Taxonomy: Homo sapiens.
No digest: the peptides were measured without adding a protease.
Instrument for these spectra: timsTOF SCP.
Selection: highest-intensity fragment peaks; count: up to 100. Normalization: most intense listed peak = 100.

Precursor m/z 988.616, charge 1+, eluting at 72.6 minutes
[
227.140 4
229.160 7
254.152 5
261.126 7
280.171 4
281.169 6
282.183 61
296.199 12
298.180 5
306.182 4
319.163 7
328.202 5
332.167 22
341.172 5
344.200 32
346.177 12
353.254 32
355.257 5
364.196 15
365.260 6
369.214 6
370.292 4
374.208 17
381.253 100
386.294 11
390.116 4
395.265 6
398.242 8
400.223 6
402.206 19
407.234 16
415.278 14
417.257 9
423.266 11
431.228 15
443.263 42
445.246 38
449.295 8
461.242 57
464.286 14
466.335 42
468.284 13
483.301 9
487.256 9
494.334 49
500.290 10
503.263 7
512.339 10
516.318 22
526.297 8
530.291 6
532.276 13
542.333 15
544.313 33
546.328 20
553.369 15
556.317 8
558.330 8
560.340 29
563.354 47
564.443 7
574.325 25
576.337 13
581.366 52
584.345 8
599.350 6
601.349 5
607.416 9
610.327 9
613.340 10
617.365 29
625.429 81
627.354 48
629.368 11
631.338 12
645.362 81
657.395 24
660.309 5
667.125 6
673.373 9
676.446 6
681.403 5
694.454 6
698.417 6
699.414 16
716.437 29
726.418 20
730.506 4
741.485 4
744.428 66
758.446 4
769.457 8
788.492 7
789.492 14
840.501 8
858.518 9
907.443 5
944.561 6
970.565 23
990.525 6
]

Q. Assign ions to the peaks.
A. 381.253 [internal-PIAV], 645.362 [b6], 625.429 [y6], 744.428 [b7], 282.183 [internal-PIA], 461.242 [b4], 494.334 [internal-PIAVL], 627.354 [b6-H2O], 445.246 [internal-YPIA], 617.365 [a6], 716.437 [a7], 574.325 [b5], 726.418 [b7-H2O], 546.328 [a5], 374.208 [internal-LYP], 556.317 [b5-H2O], 788.492 [y7]

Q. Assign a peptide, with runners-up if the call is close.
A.
#1 SLYPIAVLI (99%)

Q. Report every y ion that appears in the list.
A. y6 and y7.

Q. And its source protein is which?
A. Serine/threonine-protein phosphatase 2A 65 kDa regulatory subunit A alpha isoform (PPP2R1A, P30153), residues 9 to 17 (not unique: other genes encoding it, 1).